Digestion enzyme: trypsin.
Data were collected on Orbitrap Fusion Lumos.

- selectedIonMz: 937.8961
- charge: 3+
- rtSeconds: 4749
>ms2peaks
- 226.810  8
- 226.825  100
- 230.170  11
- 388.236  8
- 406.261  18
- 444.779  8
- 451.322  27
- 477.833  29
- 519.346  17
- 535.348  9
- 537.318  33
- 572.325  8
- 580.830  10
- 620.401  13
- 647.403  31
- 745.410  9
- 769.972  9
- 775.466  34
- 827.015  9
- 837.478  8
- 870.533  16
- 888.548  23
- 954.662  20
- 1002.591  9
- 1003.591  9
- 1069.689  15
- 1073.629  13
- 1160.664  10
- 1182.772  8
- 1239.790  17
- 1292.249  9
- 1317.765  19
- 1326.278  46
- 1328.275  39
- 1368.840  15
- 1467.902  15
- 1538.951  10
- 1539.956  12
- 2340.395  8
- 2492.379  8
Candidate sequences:
- (tmtpro)-TLQQLNASIAVEGLDAK(tmtpro)K(tmtpro): 99%
Formula: C106[13C]21H218N26[15N]6O37
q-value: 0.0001
Order not shown by the fragments: A16-K17
Labelled peaks: 451.322 (y1 +K(tmtpro)); 954.662 (y3 +AK(tmtpro)); 477.833 (y3^2); 1069.689 (y4 +D); 535.348 (y4^2); 1182.772 (y5 +L); 1239.790 (y6 +G); 620.401 (y6^2); 1368.840 (y7 +E); 1467.902 (y8 +V); 1538.951 (y9 +A); 769.972 (y9^2); 406.261 (b1 +(tmtpro)-T); 519.346 (b2 +L); 647.403 (b3 +Q); 775.466 (b4 +Q); 888.548 (b5 +L); 1002.591 (b6 +N); 1073.629 (b7 +A); 1160.664 (b8 +S); 870.533 (b5-H2O); 1003.591 (b6 M+1); 1539.956 (y9 M+1)